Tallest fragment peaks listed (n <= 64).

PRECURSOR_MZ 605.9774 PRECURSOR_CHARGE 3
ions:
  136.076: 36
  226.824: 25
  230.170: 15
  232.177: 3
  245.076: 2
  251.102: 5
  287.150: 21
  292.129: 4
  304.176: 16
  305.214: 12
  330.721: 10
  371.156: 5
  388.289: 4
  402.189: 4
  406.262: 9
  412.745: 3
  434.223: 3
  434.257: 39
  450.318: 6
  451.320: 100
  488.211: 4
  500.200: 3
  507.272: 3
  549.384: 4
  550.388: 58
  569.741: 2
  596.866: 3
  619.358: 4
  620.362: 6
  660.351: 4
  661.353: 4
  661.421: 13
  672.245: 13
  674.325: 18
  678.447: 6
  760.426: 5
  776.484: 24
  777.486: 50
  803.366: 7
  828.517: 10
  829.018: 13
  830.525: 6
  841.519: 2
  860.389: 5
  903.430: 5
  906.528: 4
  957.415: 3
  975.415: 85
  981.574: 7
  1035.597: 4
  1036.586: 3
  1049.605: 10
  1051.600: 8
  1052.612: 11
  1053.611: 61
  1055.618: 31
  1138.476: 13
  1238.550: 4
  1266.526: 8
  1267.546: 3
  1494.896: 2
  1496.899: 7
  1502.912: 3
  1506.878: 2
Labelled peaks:
451.320,y1 +K[TMTpro]
550.388,y2 +V
678.447,y3 +Q
304.176,b2 +FR
674.325,b6
803.366,b7 +E
402.189,b7++
860.389,b8 +G
975.415,b9 +D
488.211,b9++
1138.476,b10 +Y
569.741,b10++
1266.526,b11 +Q
661.421,y3-NH3
412.745,y4-NH3++
287.150,b2-NH3
1238.550,a11
245.076,int. DE
292.129,int. YQ
371.156,int. PGTD
500.200,int. PGTDE
136.076,imm. Y
305.214,whole tag
Sequence: FRPGTDEGDYQVK[TMTpro] (99%)
Modifications: a TMTpro tag on K13; Elemental formula: C74[13C]7H123N19[15N]2O26; Calculated mass: 1814.9124 Da; Precursor mass error: -1.1 ppm; Cleavages seen: 8 of 12; Neutral mass: 1814.910 Da; Order not shown by the fragments: F1-R2, P3-D6

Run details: The proteins were cleaved with trypsin. The experiment used Orbitrap Fusion Lumos as its mass spectrometer.